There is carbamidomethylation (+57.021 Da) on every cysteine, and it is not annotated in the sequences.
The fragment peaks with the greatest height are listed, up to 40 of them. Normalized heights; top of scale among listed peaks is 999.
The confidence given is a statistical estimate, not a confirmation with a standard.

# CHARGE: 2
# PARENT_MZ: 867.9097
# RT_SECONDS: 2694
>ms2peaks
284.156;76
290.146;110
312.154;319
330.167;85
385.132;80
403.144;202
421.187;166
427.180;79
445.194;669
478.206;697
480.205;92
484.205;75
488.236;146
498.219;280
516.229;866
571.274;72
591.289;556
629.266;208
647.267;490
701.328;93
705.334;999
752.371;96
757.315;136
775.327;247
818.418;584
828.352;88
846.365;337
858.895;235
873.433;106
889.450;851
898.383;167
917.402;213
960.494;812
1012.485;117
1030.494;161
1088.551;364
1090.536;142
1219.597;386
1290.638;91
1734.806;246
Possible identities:
  DTLDAMQAALNLGMDR - near certain
Precursor mass error: -1.6 ppm
Explained intensity: 90%
Bonds covered: 12 of 15
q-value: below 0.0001
Source protein: 7-cyano-7-deazaguanine synthase (queC, B8H3X3)
Protein's organism: Caulobacter vibrioides
Order not shown by the fragments: D1-L3, D15-R16
Fragment assignments:
290.146  y2
312.154  b3-18
330.167  b3
421.187  y3
427.180  b4-18
445.194  b4
478.206  y4
488.236  a5
498.219  b5-18
516.229  b5
591.289  y5
629.266  b6-18
647.267  b6
705.334  y6
757.315  b7-18
775.327  b7
818.418  y7
828.352  b8-18
846.365  b8
858.895  parent-18^2
889.450  y8
917.402  b9
960.494  y9
1012.485  b10-18
1030.494  b10
1088.551  y10
1219.597  y11
1290.638  y12
1734.806  parent

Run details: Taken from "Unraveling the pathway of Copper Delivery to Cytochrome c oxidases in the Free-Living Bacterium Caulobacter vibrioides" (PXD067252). Origin (species): Caulobacter vibrioides NA1000. Recorded for this sample: strain: NA1000; material: whole cells. Protease used: trypsin. Acquisition instrument: timsTOF Pro.